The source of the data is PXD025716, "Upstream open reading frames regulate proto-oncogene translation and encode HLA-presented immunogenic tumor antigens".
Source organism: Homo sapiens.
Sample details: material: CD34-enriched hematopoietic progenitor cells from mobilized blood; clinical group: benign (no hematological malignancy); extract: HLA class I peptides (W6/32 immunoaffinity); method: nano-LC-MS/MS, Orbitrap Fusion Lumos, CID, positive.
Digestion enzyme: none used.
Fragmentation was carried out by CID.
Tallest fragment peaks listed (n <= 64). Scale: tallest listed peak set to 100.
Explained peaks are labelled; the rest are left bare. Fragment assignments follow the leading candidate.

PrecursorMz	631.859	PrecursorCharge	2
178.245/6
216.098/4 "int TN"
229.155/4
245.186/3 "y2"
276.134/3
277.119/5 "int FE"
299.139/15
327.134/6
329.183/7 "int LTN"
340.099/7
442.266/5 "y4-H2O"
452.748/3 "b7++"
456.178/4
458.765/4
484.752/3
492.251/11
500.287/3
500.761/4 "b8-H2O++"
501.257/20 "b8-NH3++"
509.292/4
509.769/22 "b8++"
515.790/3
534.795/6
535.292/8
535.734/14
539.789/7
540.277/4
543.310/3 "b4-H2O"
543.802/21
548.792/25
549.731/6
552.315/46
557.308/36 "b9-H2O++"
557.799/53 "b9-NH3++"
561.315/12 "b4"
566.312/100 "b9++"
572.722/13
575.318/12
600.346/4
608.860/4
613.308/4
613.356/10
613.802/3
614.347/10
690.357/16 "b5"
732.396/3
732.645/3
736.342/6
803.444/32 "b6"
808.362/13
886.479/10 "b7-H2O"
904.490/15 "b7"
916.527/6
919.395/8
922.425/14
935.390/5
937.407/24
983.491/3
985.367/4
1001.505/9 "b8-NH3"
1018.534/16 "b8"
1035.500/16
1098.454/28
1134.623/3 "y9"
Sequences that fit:
  KRFEELTNLI (99%)
Elemental formula: C57H95N15O17
Calculated monoisotopic mass: 1261.7030 Da
Explained intensity: 48%
Bonds covered: 7 of 9
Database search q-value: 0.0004
Residues whose order the peaks leave open: R2-E4